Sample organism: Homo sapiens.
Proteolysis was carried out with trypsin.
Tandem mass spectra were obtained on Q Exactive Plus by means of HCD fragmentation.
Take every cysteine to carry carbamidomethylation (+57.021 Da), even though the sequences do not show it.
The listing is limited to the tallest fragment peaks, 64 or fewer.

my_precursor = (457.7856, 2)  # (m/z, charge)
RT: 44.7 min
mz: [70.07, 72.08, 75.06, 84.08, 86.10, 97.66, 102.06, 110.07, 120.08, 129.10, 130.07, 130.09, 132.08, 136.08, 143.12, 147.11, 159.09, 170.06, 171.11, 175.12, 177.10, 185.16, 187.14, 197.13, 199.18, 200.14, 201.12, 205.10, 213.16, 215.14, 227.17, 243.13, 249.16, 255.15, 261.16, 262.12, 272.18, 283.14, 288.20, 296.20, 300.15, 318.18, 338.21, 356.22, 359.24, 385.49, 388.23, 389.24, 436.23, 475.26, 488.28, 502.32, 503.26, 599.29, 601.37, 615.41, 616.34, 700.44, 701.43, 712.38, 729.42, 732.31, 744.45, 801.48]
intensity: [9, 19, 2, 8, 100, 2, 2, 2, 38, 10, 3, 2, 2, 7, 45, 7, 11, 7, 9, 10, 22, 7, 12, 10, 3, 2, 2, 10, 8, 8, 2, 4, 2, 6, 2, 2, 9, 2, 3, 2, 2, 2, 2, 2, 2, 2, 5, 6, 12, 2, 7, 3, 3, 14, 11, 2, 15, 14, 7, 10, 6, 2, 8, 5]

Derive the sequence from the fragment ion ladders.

Precursor m/z 457.7856 at 2+ works out to 913.557 Da neutral mass.

Series: y; read from: C-terminus; start: water plus a proton (19.018):
y1 175.12: +156.10 = R
y2 288.20: +113.08 = L/I
y3 359.24: +71.04 = A
y4 488.28: +129.04 = E
y5 601.37: +113.09 = L/I
y6 700.44: +99.07 = V
y7 801.48: +101.04 = T
End of the y ladder to MH+: 113.08 = L/I

The match is ITVLEALR (calculated mass 913.560 Da). The ladders do not distinguish L from I.

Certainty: very high, 99%
Explained peaks: 175.12 = y1 | 288.20 = y2 | 359.24 = y3 | 488.28 = y4 | 601.37 = y5 | 700.44 = y6 | 801.48 = y7 | 215.14 = b2 | 197.13 = b2-H2O | 296.20 = b3-H2O | 187.14 = a2 | 72.08 = Imm-V | 86.10 = Imm-L/I | 102.06 = Imm-E